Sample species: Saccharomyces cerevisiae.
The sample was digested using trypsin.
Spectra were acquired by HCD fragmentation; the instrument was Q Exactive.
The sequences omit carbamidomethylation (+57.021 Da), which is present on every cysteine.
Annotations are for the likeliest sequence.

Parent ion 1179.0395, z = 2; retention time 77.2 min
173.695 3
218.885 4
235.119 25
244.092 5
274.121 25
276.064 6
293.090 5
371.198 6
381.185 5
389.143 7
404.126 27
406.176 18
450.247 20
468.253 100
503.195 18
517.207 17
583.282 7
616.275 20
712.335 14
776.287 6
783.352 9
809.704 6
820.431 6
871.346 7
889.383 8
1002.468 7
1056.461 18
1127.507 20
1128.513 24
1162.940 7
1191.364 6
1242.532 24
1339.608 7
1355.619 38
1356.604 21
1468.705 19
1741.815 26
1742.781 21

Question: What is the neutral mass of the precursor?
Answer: Result 2356.064 Da; calc: (m/z − 1.00728) × 2.

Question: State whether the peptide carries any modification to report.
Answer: No modifications to list.

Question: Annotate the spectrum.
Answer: 235.119 [internal PH], 244.092 [internal DQ], 274.121 [b2], 276.064 [internal CD], 371.198 [y3], 389.143 [b3], 450.247 [y4-H2O], 468.253 [y4], 517.207 [b4], 583.282 [y5], 616.275 [b5], 712.335 [y6], 783.352 [y7], 871.346 [b8-H2O], 889.383 [b8], 1002.468 [b9], 1056.461 [y9], 1127.507 [y10], 1128.513 [y10 13C], 1242.532 [y11], 1355.619 [y12], 1468.705 [y13], 1741.815 [y16]

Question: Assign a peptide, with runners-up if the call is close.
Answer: ICDQVSDAILDACLAEDPHSK
Conf.: 0.99
Alternatives: none in contention

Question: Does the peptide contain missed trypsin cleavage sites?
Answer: None present.

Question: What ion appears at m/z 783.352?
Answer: The peak at m/z 783.352 is assigned to y7, which represents the last 7 residues (AEDPHSK), charge 1+.

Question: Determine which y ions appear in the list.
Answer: y3, y4, y5, y6, y7, y9, y10, y11, y12, y13 and y16.